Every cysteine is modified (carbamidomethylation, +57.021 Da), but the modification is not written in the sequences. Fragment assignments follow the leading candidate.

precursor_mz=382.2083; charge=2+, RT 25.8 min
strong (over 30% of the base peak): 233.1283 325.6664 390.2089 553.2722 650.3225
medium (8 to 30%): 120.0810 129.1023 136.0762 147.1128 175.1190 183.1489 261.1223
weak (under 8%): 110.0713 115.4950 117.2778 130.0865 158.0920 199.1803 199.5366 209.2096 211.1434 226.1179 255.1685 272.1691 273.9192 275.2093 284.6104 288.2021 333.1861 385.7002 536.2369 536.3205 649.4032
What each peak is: 136.0762 [Y immonium] | 158.0920 [y_1-NH3+] | 175.1190 [y_1+] | 183.1489 [a_2+] | 211.1434 [b_2+] | 233.1283 [int PY-CO] | 261.1223 [int PY] | 325.6664 [y_6++] | 333.1861 [y_3+] | 390.2089 [y_4+] | 553.2722 [y_5+] | 650.3225 [y_6+]
Candidate: IPYGGTR (very high, 99%)
Modifications: none
Chemical formula: C34H54N10O10
Monoisotopic mass: 762.4024 Da
Cleavages seen: 5 of 6
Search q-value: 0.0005
Species: Homo sapiens
Order not fixed by the main ion series: G5-T6

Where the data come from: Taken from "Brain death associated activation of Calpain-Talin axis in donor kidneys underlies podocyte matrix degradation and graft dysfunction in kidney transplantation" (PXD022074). This sample is of Homo sapiens origin. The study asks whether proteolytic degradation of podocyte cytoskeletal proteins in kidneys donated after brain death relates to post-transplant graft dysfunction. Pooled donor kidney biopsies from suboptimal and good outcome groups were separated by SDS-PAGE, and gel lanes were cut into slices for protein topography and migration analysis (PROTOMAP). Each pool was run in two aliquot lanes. Sample conditions: run type: fraction series; material: kidney cortex biopsy, pooled; fraction: gel slice 06. The protein sample was treated with trypsin for digestion. Source instrument: Q Exactive HF.